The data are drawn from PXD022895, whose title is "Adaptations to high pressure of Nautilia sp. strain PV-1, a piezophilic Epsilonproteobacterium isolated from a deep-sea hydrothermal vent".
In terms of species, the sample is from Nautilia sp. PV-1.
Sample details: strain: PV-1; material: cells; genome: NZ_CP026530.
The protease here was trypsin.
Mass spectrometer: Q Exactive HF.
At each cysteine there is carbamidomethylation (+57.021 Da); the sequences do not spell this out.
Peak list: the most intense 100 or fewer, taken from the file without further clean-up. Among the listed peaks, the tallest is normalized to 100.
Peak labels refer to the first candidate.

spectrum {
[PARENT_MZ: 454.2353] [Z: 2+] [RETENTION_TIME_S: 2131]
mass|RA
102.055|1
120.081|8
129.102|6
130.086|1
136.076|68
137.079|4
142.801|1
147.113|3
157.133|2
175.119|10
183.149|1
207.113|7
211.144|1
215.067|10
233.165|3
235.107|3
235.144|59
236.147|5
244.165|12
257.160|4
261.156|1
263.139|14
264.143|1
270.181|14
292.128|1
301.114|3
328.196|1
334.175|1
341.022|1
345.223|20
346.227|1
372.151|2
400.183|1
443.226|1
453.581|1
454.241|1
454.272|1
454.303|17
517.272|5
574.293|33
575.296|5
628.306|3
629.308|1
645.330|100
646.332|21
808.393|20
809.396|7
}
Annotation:
136.08 → imm(Y)
137.08 → imm(Y) iso1
175.12 → y(1)
207.11 → internal YA-CO
235.11 → internal YA
235.14 → a(2)
236.15 → a(2) iso1
257.16 → y(2)-NH3
263.14 → b(2)
264.14 → b(2) iso1
292.13 → internal YAG
301.11 → internal AGGD
328.20 → y(3)-NH3
334.18 → b(3)
345.22 → y(3)
346.23 → y(3) iso1
443.23 → y(4)-NH3
517.27 → y(5)
574.29 → y(6)
575.30 → y(6) iso1
628.31 → y(7)-NH3
629.31 → y(7)-NH3 iso1
645.33 → y(7)
646.33 → y(7) iso1
808.39 → y(8)
809.40 → y(8) iso1
Match: VYAGGDAVR
Confidence in the match: 99%
Next best: none in contention
Molecular formula: C39H62N12O13
Theoretical neutral mass: 906.4559 Da
Precursor mass error: +0.1 ppm
Cleavages seen: 6 of 8
Protein: Glutamate synthase [NADPH] small chain (NAMH_1054, B9L9Z5)
Protein positions: 438-446